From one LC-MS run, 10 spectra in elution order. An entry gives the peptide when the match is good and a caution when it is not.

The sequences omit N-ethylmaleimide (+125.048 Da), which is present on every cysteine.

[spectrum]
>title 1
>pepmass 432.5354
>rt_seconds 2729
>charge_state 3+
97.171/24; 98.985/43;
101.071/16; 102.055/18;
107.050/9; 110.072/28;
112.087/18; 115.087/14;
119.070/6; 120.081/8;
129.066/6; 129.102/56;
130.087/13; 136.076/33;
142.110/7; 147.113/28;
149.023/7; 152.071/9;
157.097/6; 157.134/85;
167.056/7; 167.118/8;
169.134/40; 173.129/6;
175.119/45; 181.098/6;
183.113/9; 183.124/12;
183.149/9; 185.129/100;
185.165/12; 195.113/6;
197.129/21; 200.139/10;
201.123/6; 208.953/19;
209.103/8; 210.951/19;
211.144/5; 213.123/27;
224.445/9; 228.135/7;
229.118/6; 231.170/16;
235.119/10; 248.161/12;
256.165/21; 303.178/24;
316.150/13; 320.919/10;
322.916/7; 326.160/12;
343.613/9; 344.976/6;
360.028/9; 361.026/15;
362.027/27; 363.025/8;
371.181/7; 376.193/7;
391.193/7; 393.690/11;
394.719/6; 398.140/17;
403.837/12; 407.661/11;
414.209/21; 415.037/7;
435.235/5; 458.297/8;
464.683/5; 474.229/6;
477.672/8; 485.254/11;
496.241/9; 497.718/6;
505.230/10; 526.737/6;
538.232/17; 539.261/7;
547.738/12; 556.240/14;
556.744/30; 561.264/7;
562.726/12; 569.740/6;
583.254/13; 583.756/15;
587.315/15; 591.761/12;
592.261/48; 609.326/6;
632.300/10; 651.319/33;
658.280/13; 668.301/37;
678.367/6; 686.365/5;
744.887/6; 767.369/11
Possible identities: none found

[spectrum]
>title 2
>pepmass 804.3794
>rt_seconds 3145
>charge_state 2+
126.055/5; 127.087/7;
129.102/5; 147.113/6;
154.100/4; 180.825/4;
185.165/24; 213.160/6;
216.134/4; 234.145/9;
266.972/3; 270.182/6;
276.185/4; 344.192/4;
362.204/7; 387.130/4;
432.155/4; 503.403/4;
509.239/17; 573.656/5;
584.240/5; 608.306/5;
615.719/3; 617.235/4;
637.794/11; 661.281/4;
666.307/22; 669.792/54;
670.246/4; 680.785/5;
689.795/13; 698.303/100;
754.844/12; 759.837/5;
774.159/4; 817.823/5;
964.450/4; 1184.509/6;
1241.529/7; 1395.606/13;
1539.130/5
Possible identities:
- VIGPGGM(+31.99)NQNVM(+15.99)QSK (confidence 90%)
PTMs: dioxidation on M7 and oxidation on M12
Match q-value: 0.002
Species: Drosophila melanogaster
Residues the ladder does not order: G6-M7, N8-N10
Fragment ions:
- y(1)-H2O, 129.102
- y(1), 147.113
- a(2), 185.165
- b(2), 213.160
- y(2)-H2O, 216.134
- y(2), 234.145
- b(3), 270.182
- y(3)-H2O, 344.192
- y(3), 362.204
- y(4), 509.239
- y(10)-NH3++, 584.240
- y(5), 608.306
- internal-PGGM(+31.99)NQ, 617.235
- y(12)-CH4SO++, 637.794
- y(12)-NH3++, 661.281
- y(13)-CH4SO++, 666.307
- y(12)++, 669.792
- y(13)-NH3++, 689.795
- y(13)++, 698.303
- y(14)++, 754.844
- y(8), 964.450
- y(10), 1184.509
- y(11), 1241.529
- y(13), 1395.606

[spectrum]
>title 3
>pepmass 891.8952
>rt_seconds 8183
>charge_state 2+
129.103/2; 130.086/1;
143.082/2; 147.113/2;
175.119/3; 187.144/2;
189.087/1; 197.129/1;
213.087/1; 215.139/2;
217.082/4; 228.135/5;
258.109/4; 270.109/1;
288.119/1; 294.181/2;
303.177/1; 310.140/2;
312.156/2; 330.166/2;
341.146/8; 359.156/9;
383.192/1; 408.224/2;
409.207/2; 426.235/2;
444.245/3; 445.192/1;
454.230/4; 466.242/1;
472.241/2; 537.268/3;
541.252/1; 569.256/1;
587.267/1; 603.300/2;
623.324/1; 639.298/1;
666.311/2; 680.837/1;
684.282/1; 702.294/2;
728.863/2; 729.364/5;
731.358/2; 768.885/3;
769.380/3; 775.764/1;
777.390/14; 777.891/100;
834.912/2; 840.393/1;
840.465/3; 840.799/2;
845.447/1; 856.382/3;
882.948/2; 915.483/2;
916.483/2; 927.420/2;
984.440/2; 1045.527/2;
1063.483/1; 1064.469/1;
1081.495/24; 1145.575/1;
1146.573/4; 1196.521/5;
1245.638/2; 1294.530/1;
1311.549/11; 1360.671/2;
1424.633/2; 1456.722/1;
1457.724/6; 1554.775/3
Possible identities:
- AADTIDDPGAW(+3.99)EENFK (confidence 90%)
PTMs: oxidation to kynurenine on W11
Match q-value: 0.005
Species: Drosophila melanogaster
Residues the ladder does not order: G9-W11
Fragment ions:
- y(1)-H2O, 129.103
- y(1)-NH3, 130.086
- b(2), 143.082
- y(1), 147.113
- b(3), 258.109
- internal-DPG, 270.109
- internal-ADT, 288.119
- y(2), 294.181
- internal-DTI-H2O, 312.156
- internal-DTI, 330.166
- b(4)-H2O, 341.146
- b(4), 359.156
- y(3), 408.224
- a(5), 444.245
- internal-DTID, 445.192
- b(5)-H2O, 454.230
- b(5), 472.241
- y(4), 537.268
- y(9)++, 541.252
- b(6)-H2O, 569.256
- b(6), 587.267
- y(5), 666.311
- b(7)-H2O, 684.282
- b(7), 702.294
- y(8), 984.440
- y(9)-H2O, 1063.483
- y(9)-NH3, 1064.469
- y(9), 1081.495
- y(10), 1196.521
- y(11)-NH3, 1294.530
- y(11), 1311.549
- y(12), 1424.633

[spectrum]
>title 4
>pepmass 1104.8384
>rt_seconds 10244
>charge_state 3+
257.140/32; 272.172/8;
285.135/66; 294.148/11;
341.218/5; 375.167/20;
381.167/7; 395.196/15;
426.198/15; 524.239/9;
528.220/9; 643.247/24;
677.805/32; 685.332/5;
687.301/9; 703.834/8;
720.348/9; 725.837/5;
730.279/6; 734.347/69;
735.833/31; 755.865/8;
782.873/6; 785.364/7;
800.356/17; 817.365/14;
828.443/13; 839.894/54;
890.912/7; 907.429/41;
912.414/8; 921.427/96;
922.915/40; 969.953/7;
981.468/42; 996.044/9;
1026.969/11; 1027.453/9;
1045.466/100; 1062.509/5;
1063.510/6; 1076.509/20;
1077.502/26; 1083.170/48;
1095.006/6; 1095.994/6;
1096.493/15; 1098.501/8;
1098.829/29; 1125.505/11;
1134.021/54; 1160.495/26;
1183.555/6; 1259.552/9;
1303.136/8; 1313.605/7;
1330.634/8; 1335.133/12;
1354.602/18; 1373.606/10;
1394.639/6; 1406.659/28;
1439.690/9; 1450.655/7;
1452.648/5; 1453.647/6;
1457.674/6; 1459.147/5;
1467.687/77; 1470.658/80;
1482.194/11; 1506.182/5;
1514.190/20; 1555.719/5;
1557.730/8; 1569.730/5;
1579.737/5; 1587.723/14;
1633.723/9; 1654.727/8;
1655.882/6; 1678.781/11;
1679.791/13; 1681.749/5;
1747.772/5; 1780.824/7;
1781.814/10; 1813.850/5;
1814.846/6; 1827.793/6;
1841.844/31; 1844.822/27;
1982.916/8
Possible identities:
- HFNEDSPRLEEIPNYPNVDPFNYETM(+15.99)K picked at isotope +1 (confidence 99%)
PTMs: oxidation on M26
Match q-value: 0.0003
Species: Drosophila melanogaster
Residues the ladder does not order: N3-E4, P7-E11, P20-N22, M26-K27
Fragment ions:
- a(2), 257.140
- b(2), 285.135
- y(2), 294.148
- internal-PNY, 375.167
- b(3)-H2O, 381.167
- y(3), 395.196
- internal-PNVD, 426.198
- y(4), 524.239
- b(4), 528.220
- b(5), 643.247
- b(11)++, 677.805
- internal-PNYPNV, 685.332
- y(5), 687.301
- y(12)-CH4SO++, 703.834
- b(12)-NH3++, 725.837
- b(6), 730.279
- b(12)++, 734.347
- y(12)++, 735.833
- b(13)++, 782.873
- y(13)-CH4SO++, 785.364
- y(13)++, 817.365
- b(14)++, 839.894
- y(15)-CH4SO++, 890.912
- b(15)-H2O++, 912.414
- b(15)++, 921.427
- y(15)++, 922.915
- b(16)++, 969.953
- y(8)-CH4SO, 981.468
- b(17)++, 1026.969
- y(8)-H2O, 1027.453
- y(8), 1045.466
- b(18)++, 1076.509
- precursor-CH4SO+++, 1083.170
- y(9)-CH4SO, 1096.493
- precursor-H2O+++, 1098.501
- precursor-NH3+++, 1098.829
- b(19)-NH3++, 1125.505
- b(19)++, 1134.021
- y(9), 1160.495
- y(10), 1259.552
- y(22)-CH4SO++, 1303.136
- y(22)++, 1335.133
- b(11), 1354.602
- y(11), 1373.606
- b(23)++, 1394.639
- y(12)-CH4SO, 1406.659
- a(12), 1439.690
- b(12)-NH3, 1450.655
- y(12)-H2O, 1452.648
- y(12)-H2O isotope, 1453.647
- b(24)++, 1459.147
- b(12), 1467.687
- y(12), 1470.658
- y(25)-CH4SO++, 1482.194
- y(25)++, 1514.190
- y(26)-CH4SO++, 1555.719
- y(13)-CH4SO, 1569.730
- y(26)++, 1587.723
- y(13), 1633.723
- b(14), 1678.781
- b(14) isotope, 1679.791
- y(14), 1747.772
- y(15)-CH4SO, 1780.824
- y(15)-CH4SO isotope, 1781.814
- a(15), 1813.850
- a(15) isotope, 1814.846
- y(15)-NH3, 1827.793
- b(15), 1841.844
- y(15), 1844.822

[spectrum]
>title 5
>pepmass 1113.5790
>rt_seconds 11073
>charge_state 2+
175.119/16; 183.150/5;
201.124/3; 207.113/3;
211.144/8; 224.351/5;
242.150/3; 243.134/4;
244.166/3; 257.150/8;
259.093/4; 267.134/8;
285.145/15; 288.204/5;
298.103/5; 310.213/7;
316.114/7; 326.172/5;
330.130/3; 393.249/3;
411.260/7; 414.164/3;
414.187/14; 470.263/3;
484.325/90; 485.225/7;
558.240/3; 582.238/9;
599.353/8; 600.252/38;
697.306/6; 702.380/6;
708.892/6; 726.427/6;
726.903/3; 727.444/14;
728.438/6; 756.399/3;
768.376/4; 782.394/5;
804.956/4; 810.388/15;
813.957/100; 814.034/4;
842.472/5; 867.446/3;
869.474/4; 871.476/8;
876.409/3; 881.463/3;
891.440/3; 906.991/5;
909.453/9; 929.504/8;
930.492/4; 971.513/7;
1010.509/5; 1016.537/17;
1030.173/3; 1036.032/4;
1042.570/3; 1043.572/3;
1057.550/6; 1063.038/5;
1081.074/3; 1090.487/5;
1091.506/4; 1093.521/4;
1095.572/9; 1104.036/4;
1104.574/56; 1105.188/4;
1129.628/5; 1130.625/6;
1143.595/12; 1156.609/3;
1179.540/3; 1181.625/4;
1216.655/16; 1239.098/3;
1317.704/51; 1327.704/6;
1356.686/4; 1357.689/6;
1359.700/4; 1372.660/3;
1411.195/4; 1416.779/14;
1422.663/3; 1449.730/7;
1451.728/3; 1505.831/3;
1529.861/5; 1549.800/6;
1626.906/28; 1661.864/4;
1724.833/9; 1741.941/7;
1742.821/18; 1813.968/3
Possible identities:
- (+42.01)-LEEADPLVTSLSSDKDPVLR (confidence 85%)
PTMs: acetylation on the N-terminus
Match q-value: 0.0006
Species: Drosophila melanogaster
Residues the ladder does not order: P17-V18
Fragment ions:
- y(1), 175.119
- internal-PL-CO, 183.150
- internal-VT, 201.124
- internal-PL, 211.144
- a(2), 257.150
- internal-EE, 259.093
- b(2)-H2O, 267.134
- b(2), 285.145
- y(2), 288.204
- internal-EAD-H2O, 298.103
- internal-PLV, 310.213
- internal-EAD, 316.114
- internal-DPL, 326.172
- internal-EEA, 330.130
- internal-PLVT, 411.260
- b(3), 414.187
- y(4), 484.325
- b(4), 485.225
- b(5)-H2O, 582.238
- y(5), 599.353
- b(5), 600.252
- b(6), 697.306
- y(13)++, 708.892
- y(6), 727.444
- a(7), 782.394
- y(15)-H2O++, 804.956
- b(7), 810.388
- y(15)++, 813.957
- y(7), 842.472
- y(16)++, 871.476
- a(8), 881.463
- b(8)-H2O, 891.440
- y(17)++, 906.991
- b(8), 909.453
- y(8), 929.504
- y(18)++, 971.513
- b(9), 1010.509
- y(9), 1016.537
- y(19)++, 1036.032
- precursor-H2O++, 1104.574
- y(10), 1129.628
- y(10) isotope, 1130.625
- y(11), 1216.655
- y(12), 1317.704
- y(13), 1416.779
- y(14), 1529.861
- y(15), 1626.906
- b(16)-H2O, 1724.833
- y(16), 1741.941
- b(16), 1742.821

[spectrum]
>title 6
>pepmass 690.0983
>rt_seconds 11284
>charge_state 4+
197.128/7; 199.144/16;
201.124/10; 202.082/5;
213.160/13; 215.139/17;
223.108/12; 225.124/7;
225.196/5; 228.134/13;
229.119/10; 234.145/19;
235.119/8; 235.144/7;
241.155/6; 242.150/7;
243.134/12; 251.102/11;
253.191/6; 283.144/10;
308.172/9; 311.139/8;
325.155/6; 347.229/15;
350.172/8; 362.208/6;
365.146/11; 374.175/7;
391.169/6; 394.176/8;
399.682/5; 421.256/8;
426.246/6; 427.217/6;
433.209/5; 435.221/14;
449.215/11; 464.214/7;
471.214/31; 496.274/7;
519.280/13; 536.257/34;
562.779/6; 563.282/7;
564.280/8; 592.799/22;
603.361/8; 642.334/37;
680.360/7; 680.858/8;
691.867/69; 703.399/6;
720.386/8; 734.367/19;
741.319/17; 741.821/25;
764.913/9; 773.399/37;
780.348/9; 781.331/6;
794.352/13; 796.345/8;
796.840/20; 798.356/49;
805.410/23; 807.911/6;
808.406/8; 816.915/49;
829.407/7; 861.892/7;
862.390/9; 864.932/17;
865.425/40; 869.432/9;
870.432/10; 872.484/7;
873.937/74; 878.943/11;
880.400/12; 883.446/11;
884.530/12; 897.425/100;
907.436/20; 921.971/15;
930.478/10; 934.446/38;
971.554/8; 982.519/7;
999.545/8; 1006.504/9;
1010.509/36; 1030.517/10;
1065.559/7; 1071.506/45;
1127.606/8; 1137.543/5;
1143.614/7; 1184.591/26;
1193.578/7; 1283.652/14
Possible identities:
- WFHPTEVLNSYVVLHEASQGDLSK picked at isotope +1 (confidence 99%)
PTMs: none
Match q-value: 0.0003
Residues the ladder does not order: W1-F2, P4-E6, S18-Q19, G20-D21, S23-K24
Fragment ions:
- internal-VV, 199.144
- internal-LS, 201.124
- internal-NS, 202.082
- internal-VL, 213.160
- internal-SY-CO, 223.108
- internal-LN, 228.134
- internal-EV, 229.119
- y(2), 234.145
- internal-HP, 235.119
- internal-SY, 251.102
- y(3), 347.229
- internal-SYV, 350.172
- internal-YVV, 362.208
- internal-NSY, 365.146
- b(6)++, 399.682
- internal-PTEV, 427.217
- b(7)++, 449.215
- internal-NSYV, 464.214
- b(3), 471.214
- y(5), 519.280
- y(10)++, 536.257
- b(9)++, 562.779
- b(9)++ isotope, 563.282
- y(11)++, 592.799
- y(12)++, 642.334
- y(13)++, 691.867
- y(7), 734.367
- y(14)++, 773.399
- b(6)-H2O, 780.348
- b(6), 798.356
- y(8), 805.410
- y(15)-H2O++, 807.911
- y(22)+++, 808.406
- y(15)++, 816.915
- y(16)-H2O++, 864.932
- y(16)-NH3++, 865.425
- a(7), 869.432
- a(7) isotope, 870.432
- y(16)++, 873.937
- b(7), 897.425
- y(17)-NH3++, 921.971
- y(17)++, 930.478
- y(9), 934.446
- a(8), 982.519
- b(8), 1010.509
- y(10), 1071.506
- y(11), 1184.591
- b(10)-H2O, 1193.578
- y(12), 1283.652

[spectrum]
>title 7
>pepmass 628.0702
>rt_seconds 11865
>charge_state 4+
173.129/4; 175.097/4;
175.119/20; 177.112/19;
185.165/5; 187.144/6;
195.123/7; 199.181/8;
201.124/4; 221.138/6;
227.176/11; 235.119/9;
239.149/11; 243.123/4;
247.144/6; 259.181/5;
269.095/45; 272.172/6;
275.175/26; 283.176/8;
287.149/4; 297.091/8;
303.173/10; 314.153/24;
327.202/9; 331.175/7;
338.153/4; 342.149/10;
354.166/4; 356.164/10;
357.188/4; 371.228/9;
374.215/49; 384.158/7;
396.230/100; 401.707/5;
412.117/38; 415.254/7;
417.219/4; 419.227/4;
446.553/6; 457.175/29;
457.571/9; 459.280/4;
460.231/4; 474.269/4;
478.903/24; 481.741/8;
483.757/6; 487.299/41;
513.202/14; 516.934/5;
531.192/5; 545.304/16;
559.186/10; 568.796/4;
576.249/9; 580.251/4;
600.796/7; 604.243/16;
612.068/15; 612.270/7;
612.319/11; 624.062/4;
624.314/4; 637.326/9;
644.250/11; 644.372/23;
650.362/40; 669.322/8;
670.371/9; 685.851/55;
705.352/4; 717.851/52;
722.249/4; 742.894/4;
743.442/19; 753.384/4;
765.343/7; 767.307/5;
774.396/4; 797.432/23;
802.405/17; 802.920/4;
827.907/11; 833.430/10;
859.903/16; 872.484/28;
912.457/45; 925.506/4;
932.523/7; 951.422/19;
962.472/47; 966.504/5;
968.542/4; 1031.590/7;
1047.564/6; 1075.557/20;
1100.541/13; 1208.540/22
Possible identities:
- (+26.02)-NYRPLYEIPHM(+15.99)FDAREFLR (confidence 30%)
Fragment ions:
- y(1), 175.119
- internal-ARE, 357.188
- y(6)++, 396.230
- b(6)++, 417.219
- y(10)+++, 446.553
- b(3), 460.231
- y(11)+++, 478.903
- b(7)++, 481.741
- y(9)-CH4SO++, 568.796
- y(9)++, 600.796
- precursor-CH4SO++++, 612.068
- precursor-CH4SO++++ isotope, 612.319
- y(10)-CH4SO++, 637.326
- internal-PHM(+15.99)FD, 644.250
- y(10)++, 669.322
- b(5), 670.371
- y(11)-CH4SO++, 685.851
- y(11)++, 717.851
- y(12)++, 774.396
- b(6), 833.430
- b(13)++, 859.903
- b(7), 962.472
- a(8), 1047.564
- b(8), 1075.557

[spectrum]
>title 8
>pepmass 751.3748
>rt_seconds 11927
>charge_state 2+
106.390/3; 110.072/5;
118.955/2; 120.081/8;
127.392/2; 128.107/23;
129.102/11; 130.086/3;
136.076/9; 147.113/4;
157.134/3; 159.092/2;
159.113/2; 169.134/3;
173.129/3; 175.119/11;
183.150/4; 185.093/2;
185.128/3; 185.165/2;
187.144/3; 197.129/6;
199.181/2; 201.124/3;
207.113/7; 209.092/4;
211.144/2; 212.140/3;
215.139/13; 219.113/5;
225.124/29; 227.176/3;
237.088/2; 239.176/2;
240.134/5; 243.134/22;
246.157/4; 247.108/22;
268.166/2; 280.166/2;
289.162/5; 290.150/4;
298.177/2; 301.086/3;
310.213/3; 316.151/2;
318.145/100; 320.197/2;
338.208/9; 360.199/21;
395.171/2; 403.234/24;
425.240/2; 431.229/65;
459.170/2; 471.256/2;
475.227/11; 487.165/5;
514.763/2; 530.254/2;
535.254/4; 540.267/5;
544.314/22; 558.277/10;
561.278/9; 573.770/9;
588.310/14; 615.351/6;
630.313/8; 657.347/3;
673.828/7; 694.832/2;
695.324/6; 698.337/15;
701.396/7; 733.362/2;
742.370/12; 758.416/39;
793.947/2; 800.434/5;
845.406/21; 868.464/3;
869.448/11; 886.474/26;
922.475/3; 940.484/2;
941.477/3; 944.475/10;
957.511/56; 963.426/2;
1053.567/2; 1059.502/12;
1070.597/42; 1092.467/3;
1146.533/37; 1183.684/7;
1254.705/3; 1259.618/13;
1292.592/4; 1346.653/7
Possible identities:
- (+42.01)-LSISDVFHEWAR (confidence 65%)
Fragment ions:
- imm H, 110.072
- imm F, 120.081
- a(1), 128.107
- imm W, 159.092
- y(1), 175.119
- a(2), 215.139
- b(2)-H2O, 225.124
- b(2), 243.134
- y(2), 246.157
- internal-ISD, 316.151
- b(3)-H2O, 338.208
- b(4)-H2O, 425.240
- y(8)++, 530.254
- b(5)-H2O, 540.267
- b(5), 558.277
- y(4), 561.278
- y(9)++, 573.770
- y(10)++, 630.313
- b(6), 657.347
- y(11)++, 673.828
- y(5), 698.337
- precursor-H2O++, 742.370
- y(6), 845.406
- b(8), 941.477
- y(7), 944.475
- y(8), 1059.502
- y(9), 1146.533
- y(10), 1259.618
- y(11), 1346.653

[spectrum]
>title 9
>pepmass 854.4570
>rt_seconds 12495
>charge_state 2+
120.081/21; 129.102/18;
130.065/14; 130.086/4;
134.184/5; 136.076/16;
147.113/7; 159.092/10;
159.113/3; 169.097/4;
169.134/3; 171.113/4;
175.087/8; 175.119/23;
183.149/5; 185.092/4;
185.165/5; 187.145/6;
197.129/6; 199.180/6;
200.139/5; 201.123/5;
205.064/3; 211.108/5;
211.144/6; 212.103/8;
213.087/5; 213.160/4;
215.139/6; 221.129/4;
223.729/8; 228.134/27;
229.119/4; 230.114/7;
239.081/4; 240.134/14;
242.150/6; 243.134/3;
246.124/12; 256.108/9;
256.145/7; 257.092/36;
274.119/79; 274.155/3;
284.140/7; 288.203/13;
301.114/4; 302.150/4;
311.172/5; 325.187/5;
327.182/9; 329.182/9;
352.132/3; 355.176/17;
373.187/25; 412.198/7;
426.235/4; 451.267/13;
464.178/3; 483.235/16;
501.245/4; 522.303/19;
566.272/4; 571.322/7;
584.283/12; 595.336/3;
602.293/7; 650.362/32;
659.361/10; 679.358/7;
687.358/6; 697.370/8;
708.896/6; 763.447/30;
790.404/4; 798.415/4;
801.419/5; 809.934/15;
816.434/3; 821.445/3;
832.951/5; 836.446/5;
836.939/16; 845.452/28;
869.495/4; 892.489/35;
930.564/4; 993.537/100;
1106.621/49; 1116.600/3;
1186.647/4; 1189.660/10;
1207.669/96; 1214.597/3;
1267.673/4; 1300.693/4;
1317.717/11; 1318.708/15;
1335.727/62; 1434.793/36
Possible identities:
- AW(+15.99)VQTLTELQAYIR (confidence 75%)
Fragment ions:
- imm Y, 136.076
- imm W, 159.092
- y(1), 175.119
- internal-TL-CO, 187.145
- internal-TL-H2O, 197.129
- internal-VQ-CO, 200.139
- internal-QT-H2O, 212.103
- internal-TL, 215.139
- internal-VQ, 228.134
- internal-QT, 230.114
- internal-LQ, 242.150
- internal-EL, 243.134
- a(2), 246.124
- b(2)-H2O, 256.108
- b(2), 274.119
- internal-W(+15.99)V-CO, 274.155
- y(2), 288.203
- internal-W(+15.99)V, 302.150
- internal-VQT-H2O, 311.172
- internal-VQT, 329.182
- b(3)-H2O, 355.176
- b(3), 373.187
- y(3), 451.267
- b(4)-H2O, 483.235
- b(4), 501.245
- y(4), 522.303
- b(5)-H2O, 584.283
- y(10)-H2O++, 595.336
- b(5), 602.293
- y(5), 650.362
- y(11)-H2O++, 659.361
- b(6)-H2O, 697.370
- y(12)-H2O++, 708.896
- y(6), 763.447
- b(7)-H2O, 798.415
- y(13)-H2O++, 809.934
- precursor-H2O++, 845.452
- y(7), 892.489
- y(8), 993.537
- y(9), 1106.621
- y(10)-H2O, 1189.660
- y(10), 1207.669
- y(11)-H2O, 1317.717
- y(11)-NH3, 1318.708
- y(11), 1335.727
- y(12), 1434.793

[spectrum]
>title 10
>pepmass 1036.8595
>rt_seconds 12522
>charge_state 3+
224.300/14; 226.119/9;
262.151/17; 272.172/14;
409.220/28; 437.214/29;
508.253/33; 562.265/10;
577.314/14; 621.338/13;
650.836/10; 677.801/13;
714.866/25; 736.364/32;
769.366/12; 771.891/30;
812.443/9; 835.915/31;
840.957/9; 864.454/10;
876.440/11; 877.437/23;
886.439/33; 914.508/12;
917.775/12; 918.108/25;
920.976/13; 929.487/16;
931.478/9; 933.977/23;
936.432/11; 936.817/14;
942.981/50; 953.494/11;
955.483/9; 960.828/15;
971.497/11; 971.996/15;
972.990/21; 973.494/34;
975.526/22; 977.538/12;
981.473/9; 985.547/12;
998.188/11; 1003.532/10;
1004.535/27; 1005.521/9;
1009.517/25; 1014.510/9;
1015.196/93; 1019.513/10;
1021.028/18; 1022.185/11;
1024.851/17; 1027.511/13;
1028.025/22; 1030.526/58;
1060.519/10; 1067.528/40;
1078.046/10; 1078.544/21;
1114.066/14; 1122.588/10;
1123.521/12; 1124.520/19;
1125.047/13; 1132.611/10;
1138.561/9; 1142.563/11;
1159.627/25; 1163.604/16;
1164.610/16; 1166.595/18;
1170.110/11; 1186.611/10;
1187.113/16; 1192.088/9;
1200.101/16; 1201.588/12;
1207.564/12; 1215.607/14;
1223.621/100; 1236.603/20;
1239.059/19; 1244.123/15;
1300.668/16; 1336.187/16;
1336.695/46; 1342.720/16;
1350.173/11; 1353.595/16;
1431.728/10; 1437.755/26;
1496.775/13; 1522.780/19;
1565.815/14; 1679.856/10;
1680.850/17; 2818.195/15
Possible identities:
- DLAHALDKLADHQNQTIGVNALM(+15.99)NVFSR picked at isotope +1 (confidence 99%)
PTMs: oxidation on M23
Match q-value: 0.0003
Species: Drosophila melanogaster
Residues the ladder does not order: L2-A3, A10-D11, A21-L22, M23-V25, S27-R28
Fragment ions:
- y(2), 262.151
- y(3), 409.220
- b(4), 437.214
- b(5), 508.253
- b(6), 621.338
- b(12)++, 650.836
- b(13)++, 714.866
- b(7), 736.364
- y(6), 769.366
- b(14)++, 771.891
- b(15)++, 835.915
- b(8), 864.454
- b(16)-H2O++, 877.437
- b(16)++, 886.439
- b(17)-H2O++, 933.977
- y(25)+++, 936.817
- b(17)++, 942.981
- y(8), 953.494
- b(18)++, 971.497
- b(18)++ isotope, 971.996
- y(17)++, 972.990
- y(17)++ isotope, 973.494
- b(9), 977.538
- y(27)+++, 998.188
- y(9)-CH4SO, 1003.532
- y(9)-CH4SO isotope, 1004.535
- precursor-CH4SO+++, 1015.196
- b(19)++, 1021.028
- precursor-H2O+++, 1030.526
- y(9), 1067.528
- b(20)++, 1078.046
- b(20)++ isotope, 1078.544
- y(11)-CH4SO, 1159.627
- b(11), 1163.604
- b(11) isotope, 1164.610
- y(10), 1166.595
- b(22)++, 1170.110
- y(21)++, 1186.611
- y(21)++ isotope, 1187.113
- y(11), 1223.621
- y(22)++, 1244.123
- b(12), 1300.668
- y(24)++, 1336.187
- y(12), 1336.695
- b(25)++, 1350.173
- y(26)-NH3++, 1431.728
- y(13), 1437.755
- y(27)++, 1496.775
- y(14), 1565.815
- y(15), 1679.856
- y(15) isotope, 1680.850

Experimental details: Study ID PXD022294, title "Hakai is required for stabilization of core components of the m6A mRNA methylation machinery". Sample: Drosophila melanogaster. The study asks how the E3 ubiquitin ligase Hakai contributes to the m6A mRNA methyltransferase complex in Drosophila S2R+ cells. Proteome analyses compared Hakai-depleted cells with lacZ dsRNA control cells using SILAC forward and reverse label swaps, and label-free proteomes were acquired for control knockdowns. Experimental condition: strain: S2R+; material: cells; genotype: control knockdown (lacZ dsRNA). Enzyme: trypsin. Fragmentation: HCD; instrument: Q Exactive Plus.